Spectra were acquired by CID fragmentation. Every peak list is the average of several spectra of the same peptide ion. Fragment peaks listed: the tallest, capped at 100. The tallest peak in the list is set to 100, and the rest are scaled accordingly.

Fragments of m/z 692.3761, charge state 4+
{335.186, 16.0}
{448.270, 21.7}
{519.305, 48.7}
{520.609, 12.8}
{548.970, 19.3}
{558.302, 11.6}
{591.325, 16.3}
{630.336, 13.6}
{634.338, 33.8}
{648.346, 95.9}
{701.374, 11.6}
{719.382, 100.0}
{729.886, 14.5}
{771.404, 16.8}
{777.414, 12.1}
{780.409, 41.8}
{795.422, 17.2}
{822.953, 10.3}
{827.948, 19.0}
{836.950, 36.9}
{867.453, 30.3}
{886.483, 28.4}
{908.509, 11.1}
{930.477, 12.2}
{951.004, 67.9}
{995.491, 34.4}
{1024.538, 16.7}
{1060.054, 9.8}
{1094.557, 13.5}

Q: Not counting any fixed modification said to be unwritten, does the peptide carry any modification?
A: No modifications to list.

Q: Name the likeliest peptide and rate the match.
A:
1) LLQHTTTIYLHHTIVEFAEALTSK	almost certain

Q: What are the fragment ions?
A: 335.186 (y3) | 448.270 (y4) | 519.305 (y5) | 648.346 (y6) | 719.382 (y7) | 995.491 (y9) | 1094.557 (y10) | 795.422 (b7) | 908.509 (b8) | 729.886 (b12++) | 780.409 (b13++) | 520.609 (b13+++) | 836.950 (b14++) | 558.302 (b14+++) | 886.483 (b15++) | 591.325 (b15+++) | 951.004 (b16++) | 634.338 (b16+++) | 1024.538 (b17++) | 1060.054 (b18++) | 630.336 (y6-H2O) | 701.374 (y7-H2O) | 777.414 (b7-H2O) | 771.404 (b13-H2O++) | 827.948 (b14-H2O++)

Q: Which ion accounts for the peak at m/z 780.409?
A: The signal at m/z 780.409 corresponds to b13++, namely the first 13 residues (LLQHTTTIYLHHT), charge 2+.

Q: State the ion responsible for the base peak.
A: The ion at m/z 719.382 is y7, corresponding to the last 7 residues (AEALTSK), charge 1+.

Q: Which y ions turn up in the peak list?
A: y3, y4, y5, y6, y7, y9 and y10.